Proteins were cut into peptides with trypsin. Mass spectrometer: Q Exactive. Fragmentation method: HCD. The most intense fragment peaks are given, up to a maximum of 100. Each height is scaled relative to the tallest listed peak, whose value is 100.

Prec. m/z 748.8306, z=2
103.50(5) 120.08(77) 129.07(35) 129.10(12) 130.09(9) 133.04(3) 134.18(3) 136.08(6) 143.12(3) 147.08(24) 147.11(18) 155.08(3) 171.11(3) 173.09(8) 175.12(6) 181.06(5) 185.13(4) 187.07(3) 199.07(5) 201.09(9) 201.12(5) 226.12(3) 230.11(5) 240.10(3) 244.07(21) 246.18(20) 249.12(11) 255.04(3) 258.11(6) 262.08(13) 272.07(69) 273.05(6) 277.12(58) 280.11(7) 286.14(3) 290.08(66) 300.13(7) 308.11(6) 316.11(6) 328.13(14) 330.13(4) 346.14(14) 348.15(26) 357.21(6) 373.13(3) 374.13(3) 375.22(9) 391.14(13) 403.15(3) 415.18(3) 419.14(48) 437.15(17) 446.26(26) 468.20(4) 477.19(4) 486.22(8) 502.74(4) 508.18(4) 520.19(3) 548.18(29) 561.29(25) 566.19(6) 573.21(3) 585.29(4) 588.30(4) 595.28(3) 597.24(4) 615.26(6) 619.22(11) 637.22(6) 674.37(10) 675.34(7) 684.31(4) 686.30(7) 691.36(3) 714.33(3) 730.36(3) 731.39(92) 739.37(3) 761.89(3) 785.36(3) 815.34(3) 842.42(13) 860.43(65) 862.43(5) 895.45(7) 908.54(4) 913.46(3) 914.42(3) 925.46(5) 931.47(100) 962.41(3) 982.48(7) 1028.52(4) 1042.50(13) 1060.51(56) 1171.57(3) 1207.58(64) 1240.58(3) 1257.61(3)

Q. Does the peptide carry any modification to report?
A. Yes. Reportable: carbamidomethylation on C2.

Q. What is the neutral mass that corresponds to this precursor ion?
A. The expression (m/z − 1.00728) × 2 evaluates to 1495.647 Da.

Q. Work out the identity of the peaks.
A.
immonium F	120.08
y1-H2O	129.10
y1-NH3	130.09
immonium C(cam)	133.04
internal GL-CO	143.12
y1	147.11
internal GL	171.11
internal EA-CO	173.09
internal EG	187.07
internal EA	201.09
internal AEG-H2O	240.10
y2	246.18
internal FE-CO	249.12
internal AEG	258.11
a2	262.08
b2-H2O	272.07
internal FE	277.12
internal C[Carbamidomethyl]F-CO	280.11
internal GLD	286.14
b2	290.08
internal C[Carbamidomethyl]F	308.11
internal DAE	316.11
internal EAE	330.13
internal FEA	348.15
y3-H2O	357.21
y3	375.22
internal EGLD	415.18
b3-H2O	419.14
b3	437.15
y4	446.26
internal FEAE	477.19
internal C[Carbamidomethyl]FEA	508.18
b4-H2O	548.18
y5	561.29
b4	566.19
y11-H2O^2+	595.28
b5-H2O	619.22
b5	637.22
y6	674.37
y12^2+	684.31
y7	731.39
y8-H2O	842.42
y8	860.43
y9-H2O	913.46
y9	931.47
y10-H2O	1042.50
y10	1060.51
y11	1207.58

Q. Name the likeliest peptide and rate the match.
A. EC[Carbamidomethyl]FEAEGLDAEVK
Assignment confidence: almost certain, 99%

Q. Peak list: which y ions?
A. y1, y2, y3, y4, y5, y6, y7, y8, y9, y10, y11 and y12.

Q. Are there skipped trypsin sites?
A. There are none.

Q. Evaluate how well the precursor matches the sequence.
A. The m/z should be 748.8323 in theory, so the error is -2.3 ppm.